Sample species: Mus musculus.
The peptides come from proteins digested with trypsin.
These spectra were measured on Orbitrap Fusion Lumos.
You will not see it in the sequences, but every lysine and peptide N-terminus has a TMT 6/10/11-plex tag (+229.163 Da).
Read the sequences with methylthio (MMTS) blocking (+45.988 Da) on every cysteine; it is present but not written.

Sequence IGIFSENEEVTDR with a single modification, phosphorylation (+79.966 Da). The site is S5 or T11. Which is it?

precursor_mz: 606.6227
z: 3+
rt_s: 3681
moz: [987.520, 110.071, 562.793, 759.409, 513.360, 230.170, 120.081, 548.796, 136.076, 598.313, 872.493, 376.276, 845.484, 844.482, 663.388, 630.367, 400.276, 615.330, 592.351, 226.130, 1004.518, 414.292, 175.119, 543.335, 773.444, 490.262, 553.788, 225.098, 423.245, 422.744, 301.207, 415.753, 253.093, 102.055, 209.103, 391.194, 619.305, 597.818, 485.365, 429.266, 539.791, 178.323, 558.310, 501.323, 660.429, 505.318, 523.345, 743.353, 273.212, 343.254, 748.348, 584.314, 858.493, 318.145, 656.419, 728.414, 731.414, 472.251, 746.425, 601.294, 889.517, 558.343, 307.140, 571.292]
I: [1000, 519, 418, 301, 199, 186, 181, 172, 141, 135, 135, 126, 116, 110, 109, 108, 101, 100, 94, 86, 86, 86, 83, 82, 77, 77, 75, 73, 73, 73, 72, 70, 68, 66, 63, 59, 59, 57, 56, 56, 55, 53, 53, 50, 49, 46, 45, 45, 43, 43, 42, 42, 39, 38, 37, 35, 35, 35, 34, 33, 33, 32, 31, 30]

A modification at S5 accounts for y3 at 391.194, y4 at 490.262 and y5 at 619.305, whereas one at T11 does not. The modified residue is S5: IGIFS[+79.9663]ENEEVTDR.

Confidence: 99%
Ions assigned:
* 102.055 = imm. E
* 120.081 = imm. F
* 175.119 = y1
* 230.170 = intact tag
* 343.254 = b1
* 391.194 = y3
* 400.276 = b2
* 472.251 = y4-H2O
* 485.365 = a3
* 490.262 = y4
* 513.360 = b3
* 601.294 = y5-H2O
* 619.305 = y5
* 660.429 = b4
* 748.348 = y6
* 858.493 = b6-H3PO4